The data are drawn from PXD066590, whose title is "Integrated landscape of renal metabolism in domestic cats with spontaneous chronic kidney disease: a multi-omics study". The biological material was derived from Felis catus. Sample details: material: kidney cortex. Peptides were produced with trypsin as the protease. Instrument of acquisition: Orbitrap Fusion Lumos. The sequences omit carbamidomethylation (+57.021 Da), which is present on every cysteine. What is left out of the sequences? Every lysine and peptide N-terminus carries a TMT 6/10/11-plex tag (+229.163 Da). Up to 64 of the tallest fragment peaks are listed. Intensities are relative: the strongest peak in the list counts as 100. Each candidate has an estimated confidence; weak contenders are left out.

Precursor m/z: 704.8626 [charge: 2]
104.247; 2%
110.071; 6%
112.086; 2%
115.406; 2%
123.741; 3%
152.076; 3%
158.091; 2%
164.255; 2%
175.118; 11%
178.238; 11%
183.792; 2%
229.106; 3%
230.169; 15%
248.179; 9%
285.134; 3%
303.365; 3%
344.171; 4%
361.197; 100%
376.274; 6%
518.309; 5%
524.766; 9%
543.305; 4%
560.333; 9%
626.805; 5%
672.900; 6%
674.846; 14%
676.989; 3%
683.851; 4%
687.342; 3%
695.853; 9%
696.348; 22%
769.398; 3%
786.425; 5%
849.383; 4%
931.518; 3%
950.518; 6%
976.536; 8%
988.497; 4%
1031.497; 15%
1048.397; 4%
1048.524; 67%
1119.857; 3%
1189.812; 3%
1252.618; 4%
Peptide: SSRPEFDWR
ID confidence: 0.95
Modified residues: only the fixed ones
Elemental formula: C60[13C]4H94N17[15N]O18
Mass error: +0.6 ppm
Bond coverage: 4 of 8
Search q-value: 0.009
Source protein: Glutaryl-CoA dehydrogenase, mitochondrial (GCDH, A0ABI8ARR6)
Location: 43-51
Protein's organism: Felis catus
Precursor neutral mass: 1407.711 Da
Residues the ladder does not order: S1-R3, P4-E5, F6-D7
Annotation: 112.086 is Imm-R-NH3, 158.091 is y1-NH3, 175.118 is y1, 230.169 is whole tag, 344.171 is y2-NH3, 361.197 is y2, 524.766 is b7²⁺, 543.305 is b3-NH3, 560.333 is b3, 695.853 is prec-H2O²⁺, 696.348 is prec-NH3²⁺, 769.398 is b5-NH3, 786.425 is b5, 849.383 is y6, 1031.497 is b7-NH3, 1048.524 is b7